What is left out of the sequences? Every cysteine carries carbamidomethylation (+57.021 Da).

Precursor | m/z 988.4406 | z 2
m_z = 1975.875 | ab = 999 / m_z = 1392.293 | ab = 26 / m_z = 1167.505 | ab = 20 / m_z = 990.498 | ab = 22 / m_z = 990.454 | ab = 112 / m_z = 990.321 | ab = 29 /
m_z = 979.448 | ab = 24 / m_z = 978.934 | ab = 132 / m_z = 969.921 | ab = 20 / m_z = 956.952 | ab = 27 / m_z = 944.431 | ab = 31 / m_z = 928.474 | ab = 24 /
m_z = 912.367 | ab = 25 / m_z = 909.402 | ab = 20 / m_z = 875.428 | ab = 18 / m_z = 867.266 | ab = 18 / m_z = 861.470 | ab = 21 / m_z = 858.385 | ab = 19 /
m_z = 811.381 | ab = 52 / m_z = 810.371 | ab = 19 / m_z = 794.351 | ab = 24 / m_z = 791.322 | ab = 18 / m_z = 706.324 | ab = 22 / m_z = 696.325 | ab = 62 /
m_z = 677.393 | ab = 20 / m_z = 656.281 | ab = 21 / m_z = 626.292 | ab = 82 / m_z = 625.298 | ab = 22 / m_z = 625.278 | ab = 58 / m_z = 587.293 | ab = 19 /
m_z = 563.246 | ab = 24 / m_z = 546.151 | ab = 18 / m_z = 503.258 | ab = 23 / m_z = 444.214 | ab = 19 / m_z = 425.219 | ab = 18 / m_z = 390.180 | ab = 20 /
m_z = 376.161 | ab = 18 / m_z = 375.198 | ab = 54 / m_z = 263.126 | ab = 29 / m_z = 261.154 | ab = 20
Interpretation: FNLAGGYDDNVNASNYNK
Assignment confidence: probable, 90%
Not ruled out: n/a
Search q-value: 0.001
Observed mass: 1974.867 Da
Residues the ladder does not order: F1-L3, A4-G5, G6-V11, S14-Y16, N17-K18
Matched peaks: 261.154 = y2 | 625.298 = y5 | 696.325 = y6 | 810.371 = y7 | 375.198 = b3 | 503.258 = b5 | 706.324 = b7-NH3 | 1975.875 = parent

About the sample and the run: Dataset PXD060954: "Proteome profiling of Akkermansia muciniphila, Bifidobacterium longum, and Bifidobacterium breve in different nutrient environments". Sample origin: Akkermansia muciniphila ATCC BAA-835. The sample: strain: ATCC BAA-835; treatment: monoculture; medium: BHI base medium; material: cell pellet; time: 24 h. Proteins were digested with trypsin. The spectra were recorded on timsTOF Pro.